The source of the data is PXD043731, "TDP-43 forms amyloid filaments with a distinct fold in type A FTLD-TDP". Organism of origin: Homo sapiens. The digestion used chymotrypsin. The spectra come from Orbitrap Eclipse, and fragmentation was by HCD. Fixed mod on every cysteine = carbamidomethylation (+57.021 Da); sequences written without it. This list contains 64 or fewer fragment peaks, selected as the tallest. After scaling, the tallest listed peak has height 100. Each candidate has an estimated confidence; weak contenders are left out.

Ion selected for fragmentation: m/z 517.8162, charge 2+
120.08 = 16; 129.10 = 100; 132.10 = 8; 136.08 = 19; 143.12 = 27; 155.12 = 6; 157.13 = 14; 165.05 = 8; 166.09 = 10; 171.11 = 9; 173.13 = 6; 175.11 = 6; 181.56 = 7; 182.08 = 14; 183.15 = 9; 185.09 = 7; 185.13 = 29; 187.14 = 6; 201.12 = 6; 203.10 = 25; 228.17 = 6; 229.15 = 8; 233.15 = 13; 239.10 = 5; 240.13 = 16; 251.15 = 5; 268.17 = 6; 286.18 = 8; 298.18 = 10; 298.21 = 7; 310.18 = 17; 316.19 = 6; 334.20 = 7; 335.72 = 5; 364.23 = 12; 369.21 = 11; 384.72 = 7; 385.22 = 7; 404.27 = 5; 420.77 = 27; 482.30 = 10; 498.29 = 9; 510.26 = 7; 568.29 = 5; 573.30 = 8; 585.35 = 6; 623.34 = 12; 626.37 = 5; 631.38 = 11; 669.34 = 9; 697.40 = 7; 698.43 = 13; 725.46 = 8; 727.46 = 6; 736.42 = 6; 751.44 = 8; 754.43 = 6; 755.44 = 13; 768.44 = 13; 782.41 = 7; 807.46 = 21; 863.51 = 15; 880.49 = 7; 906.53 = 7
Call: KVAILAEKY
Est. probability: 0.99
Could also be: none in contention
PTMs: none | Molecular formula: C49H83N11O13 | Calculated monoisotopic mass: 1033.6172 Da | Explained intensity: 16% | Neutral mass: 1033.618 Da | Order taken from the database: A6-E7
Peaks accounted for: 807.46 y7+, 136.08 imm Y, 310.18 y2+, 182.08 y1+, 623.34 y5+, 725.46 b7+, 906.53 y8+, 510.26 y4+, 228.17 b2+, 736.42 y6+